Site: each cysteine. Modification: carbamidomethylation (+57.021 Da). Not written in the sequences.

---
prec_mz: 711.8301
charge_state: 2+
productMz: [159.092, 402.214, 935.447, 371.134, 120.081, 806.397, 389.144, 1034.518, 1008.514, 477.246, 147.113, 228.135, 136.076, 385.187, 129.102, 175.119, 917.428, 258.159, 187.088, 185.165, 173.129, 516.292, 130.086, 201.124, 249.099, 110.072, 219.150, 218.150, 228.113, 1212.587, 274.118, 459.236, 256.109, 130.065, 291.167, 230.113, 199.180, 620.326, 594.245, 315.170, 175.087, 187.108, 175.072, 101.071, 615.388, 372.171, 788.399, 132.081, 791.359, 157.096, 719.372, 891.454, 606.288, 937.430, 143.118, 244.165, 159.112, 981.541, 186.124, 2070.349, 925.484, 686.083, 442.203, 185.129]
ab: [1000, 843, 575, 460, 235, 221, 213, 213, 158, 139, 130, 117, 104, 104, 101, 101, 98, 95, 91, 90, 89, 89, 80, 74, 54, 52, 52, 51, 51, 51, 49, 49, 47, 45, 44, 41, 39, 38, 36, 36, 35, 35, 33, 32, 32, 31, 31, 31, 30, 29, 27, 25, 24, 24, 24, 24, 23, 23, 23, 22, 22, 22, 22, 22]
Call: DSWVESLEGW(+15.99)AK
Probability: 75%
Next best: something unlisted, probability 25%
Measured neutral mass: 1421.646 Da
Fragment annotation:
  147.113 y1
  218.150 y2
  477.246 y4
  606.288 y5
  719.372 y6
  806.397 y7
  935.447 y8
  1034.518 y9
  389.144 b3
  129.102 y1-H2O
  130.086 y1-NH3
  201.124 y2-NH3
  402.214 y3-H2O
  459.236 y4-H2O
  788.399 y7-H2O
  917.428 y8-H2O
  371.134 b3-H2O
  175.072 a2
  256.109 internal-SW-H2O
  274.118 internal-SW
  159.092 immonium W

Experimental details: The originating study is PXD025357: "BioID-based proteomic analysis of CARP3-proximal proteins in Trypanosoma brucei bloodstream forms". Sample: Trypanosoma brucei. Experimental condition: material: cells; time: bloodstream form. Digested with trypsin. Mass spectrometer used: Q Exactive. Fragment peaks have been charge-reduced to 1+ wherever their charge could be determined.